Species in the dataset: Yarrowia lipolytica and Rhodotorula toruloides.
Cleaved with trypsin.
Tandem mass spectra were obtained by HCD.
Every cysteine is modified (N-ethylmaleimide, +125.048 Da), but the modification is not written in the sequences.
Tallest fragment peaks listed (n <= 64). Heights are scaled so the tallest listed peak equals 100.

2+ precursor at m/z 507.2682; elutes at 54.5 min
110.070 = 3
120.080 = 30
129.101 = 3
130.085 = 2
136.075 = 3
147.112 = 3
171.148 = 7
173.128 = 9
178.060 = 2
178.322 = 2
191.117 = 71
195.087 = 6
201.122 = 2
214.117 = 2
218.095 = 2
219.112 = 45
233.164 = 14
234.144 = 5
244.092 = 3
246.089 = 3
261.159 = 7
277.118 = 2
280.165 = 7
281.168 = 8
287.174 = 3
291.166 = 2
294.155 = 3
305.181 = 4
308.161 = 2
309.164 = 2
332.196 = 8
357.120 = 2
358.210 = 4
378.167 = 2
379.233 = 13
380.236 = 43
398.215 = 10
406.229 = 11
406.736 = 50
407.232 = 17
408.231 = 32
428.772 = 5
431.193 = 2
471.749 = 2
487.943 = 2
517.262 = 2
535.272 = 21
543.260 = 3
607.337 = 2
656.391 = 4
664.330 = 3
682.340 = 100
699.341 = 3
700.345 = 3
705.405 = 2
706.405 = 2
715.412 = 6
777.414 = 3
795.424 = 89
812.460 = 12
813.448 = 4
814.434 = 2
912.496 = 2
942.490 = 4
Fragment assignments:
* 147.112 = y1 +K
* 234.144 = y2 +S
* 305.181 = y3 +A
* 406.229 = y4 +T
* 535.272 = y5 +E
* 682.340 = y6 +F
* 795.424 = y7 +I
* 398.215 = y7 2+
* 942.490 = y8 +F
* 471.749 = y8 2+
* 219.112 = b2 +AF
* 332.196 = b3 +I
* 129.101 = y1-H2O
* 130.085 = y1-NH3
* 287.174 = y3-H2O
* 517.262 = y5-H2O
* 664.330 = y6-H2O
* 777.414 = y7-H2O
* 191.117 = a2
* 233.164 = int. FI-CO
* 261.159 = int. FI
* 277.118 = int. FE
* 378.167 = int. FET
* 120.080 = immonium F
Sequence: AFIFETASK (0.99)
Modified residues: none; Formula: C48H72N10O14; Mass error: -1.1 ppm; Explained intensity: 61%; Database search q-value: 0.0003; Neutral mass: 1012.522 Da; Order not shown by the fragments: none
Likely co-fragmented peptide: GHVNVVVIGHVDSGK (3+), giving b2 195.087, y3 291.166, b3 294.155, y7 699.341, b7 705.405